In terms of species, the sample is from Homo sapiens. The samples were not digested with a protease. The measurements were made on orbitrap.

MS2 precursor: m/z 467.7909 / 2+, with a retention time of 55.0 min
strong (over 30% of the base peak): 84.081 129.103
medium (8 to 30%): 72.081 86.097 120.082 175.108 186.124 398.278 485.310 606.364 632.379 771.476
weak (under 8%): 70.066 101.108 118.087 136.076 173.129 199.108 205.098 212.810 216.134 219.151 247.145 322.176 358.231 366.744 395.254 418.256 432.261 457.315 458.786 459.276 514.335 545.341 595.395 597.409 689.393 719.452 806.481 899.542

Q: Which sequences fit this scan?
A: KSLGKVFGV
Probability: 99%
Not ruled out: nothing close

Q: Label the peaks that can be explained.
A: 72.08 = immonium V, 84.08 = immonium K-17, 86.10 = immonium L/I, 101.11 = a1, 118.09 = y1, 120.08 = immonium F, 175.11 = y2, 199.11 = b2-17, 216.13 = b2, 322.18 = y3, 398.28 = int(LGKV), 432.26 = int(GKVF), 458.79 = precursor-18(2+), 459.28 = precursor-17(2+), 514.34 = b5, 595.40 = b6-18, 606.36 = y6, 719.45 = y7, 806.48 = y8

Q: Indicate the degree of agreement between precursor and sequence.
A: The expected m/z is 467.7897, making the error +2.7 ppm.

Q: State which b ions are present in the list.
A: b2 and b5.

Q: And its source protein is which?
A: RecQ-like DNA helicase BLM (BLM, P54132), residues 1227 to 1235.

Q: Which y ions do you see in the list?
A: y1, y2, y3, y6, y7 and y8.